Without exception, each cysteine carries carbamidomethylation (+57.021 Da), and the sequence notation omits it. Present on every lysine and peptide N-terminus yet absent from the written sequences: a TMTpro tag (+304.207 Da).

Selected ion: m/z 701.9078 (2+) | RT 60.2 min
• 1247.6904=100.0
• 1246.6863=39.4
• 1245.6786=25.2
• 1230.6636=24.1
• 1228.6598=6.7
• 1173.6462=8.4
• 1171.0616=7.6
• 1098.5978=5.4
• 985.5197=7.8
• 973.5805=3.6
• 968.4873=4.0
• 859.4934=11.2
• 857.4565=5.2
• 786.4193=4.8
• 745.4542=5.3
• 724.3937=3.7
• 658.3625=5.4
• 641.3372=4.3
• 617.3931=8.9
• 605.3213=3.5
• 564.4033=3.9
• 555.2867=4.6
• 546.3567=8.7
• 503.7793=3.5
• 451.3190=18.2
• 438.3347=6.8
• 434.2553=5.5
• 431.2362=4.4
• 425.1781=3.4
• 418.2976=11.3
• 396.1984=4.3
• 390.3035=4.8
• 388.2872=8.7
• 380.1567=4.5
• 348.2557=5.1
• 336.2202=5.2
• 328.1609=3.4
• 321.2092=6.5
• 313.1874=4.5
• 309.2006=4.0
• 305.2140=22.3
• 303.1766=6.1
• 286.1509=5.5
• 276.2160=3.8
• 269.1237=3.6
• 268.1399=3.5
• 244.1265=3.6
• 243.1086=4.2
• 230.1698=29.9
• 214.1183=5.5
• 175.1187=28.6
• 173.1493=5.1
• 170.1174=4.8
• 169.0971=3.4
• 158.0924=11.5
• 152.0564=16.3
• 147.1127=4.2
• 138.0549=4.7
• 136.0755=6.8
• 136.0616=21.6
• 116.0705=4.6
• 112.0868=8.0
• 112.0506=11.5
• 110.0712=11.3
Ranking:
* LQAQNIQQR (very strong)
Matched intensity: 27%; Protein: Protein TASOR (TASOR, Q9UK61); Position in protein: 1425-1433; Protein's organism: Homo sapiens; Measured neutral mass: 1401.801 Da; Order not shown by the fragments: none
Annotated peaks: y1+ (175.1187) | y2+ (303.1766) | y3+ (431.2362) | y5+ (658.3625) | y6+ (786.4193) | y7+ (857.4565) | y8+ (985.5197) | b1+ (418.2976) | b2+ (546.3567) | b3+ (617.3931) | b4+ (745.4542) | b5+ (859.4934) | y1-NH3+ (158.0924) | y2-NH3+ (286.1509) | y5-NH3+ (641.3372) | y8-NH3+ (968.4873) | a1+ (390.3035) | internal QAQ (328.1609) | imm. R-NH3 (112.0868) | intact tag (305.2140)

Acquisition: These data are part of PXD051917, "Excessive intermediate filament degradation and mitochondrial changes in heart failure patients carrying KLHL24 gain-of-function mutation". The sample derives from Homo sapiens. The protease here was trypsin. Run on Orbitrap Exploris 480, fragmented with HCD.